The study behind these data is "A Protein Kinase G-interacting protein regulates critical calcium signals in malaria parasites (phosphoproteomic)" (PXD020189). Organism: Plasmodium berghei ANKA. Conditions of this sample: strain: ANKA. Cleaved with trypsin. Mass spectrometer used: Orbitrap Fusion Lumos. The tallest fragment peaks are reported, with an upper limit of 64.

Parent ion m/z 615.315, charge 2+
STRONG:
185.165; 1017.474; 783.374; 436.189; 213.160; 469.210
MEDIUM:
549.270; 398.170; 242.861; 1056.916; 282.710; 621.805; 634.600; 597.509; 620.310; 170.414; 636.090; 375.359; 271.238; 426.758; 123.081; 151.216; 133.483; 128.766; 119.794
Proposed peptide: VISFYAIC[Carbamidomethyl]EK, probability 99%
PTMs: carbamidomethylation on C8 | Chemical formula: C57H88N12O16S | Monoisotopic mass: 1228.6162 Da | Bond coverage: 5 of 9 | Taxon: Plasmodium berghei | Observed mass: 1228.615 Da | Order taken from the database: V1-I2, S3-F4, C8-K10
Marked peaks: 185.165 is a2 | 213.160 is b2 | 398.170 is internal SFY | 436.189 is y3 | 469.210 is internal SFYA | 549.270 is y4 | 620.310 is y5 | 783.374 is y6 | 1017.474 is y8